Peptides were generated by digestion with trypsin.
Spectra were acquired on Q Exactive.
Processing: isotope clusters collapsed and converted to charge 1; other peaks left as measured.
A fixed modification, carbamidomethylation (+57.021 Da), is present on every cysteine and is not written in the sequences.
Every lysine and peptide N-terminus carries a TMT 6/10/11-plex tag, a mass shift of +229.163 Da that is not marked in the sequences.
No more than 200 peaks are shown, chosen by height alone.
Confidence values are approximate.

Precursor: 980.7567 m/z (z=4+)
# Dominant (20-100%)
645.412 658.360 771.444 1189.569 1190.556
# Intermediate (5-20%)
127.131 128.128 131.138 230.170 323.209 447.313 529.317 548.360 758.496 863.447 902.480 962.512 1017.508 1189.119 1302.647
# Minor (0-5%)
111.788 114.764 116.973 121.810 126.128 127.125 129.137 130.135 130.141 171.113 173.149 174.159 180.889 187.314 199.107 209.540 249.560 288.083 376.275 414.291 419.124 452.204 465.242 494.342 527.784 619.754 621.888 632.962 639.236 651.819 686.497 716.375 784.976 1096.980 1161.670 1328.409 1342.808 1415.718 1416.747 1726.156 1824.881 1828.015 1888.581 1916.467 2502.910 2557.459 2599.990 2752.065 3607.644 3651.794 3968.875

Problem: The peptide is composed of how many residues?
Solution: Length: 29 residues.

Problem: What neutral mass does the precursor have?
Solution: 3918.998 Da, found by subtracting 1.00728 from the m/z and multiplying the difference by 4.

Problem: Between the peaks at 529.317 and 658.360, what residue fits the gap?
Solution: The residue mass of glutamate (E) is 129.043, which matches the gap of 129.043.

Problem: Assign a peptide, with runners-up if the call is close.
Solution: ALDELMDGDIIVFQKDDPENDNSELPTAK
Estimated probability: 99%

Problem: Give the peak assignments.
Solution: reporter = 126.128, reporter = 127.125, reporter = 127.131, reporter = 128.128, reporter = 129.137, reporter = 130.135, reporter = 130.141, reporter = 131.138, int PT-CO = 171.113, int PT = 199.107, whole tag = 230.170, int DGD = 288.083, y4++ = 323.209, y1 = 376.275, b2 = 414.291, int MDGD = 419.124, y2 = 447.313, b3 = 529.317, y3 = 548.360, y4 = 645.412, b4 = 658.360, int QKDD = 716.375, y5 = 758.496, b5 = 771.444, b6 = 902.480, b7 = 1017.508, b17++ = 1189.119, b9 = 1189.569, b10 = 1302.647, b11 = 1415.718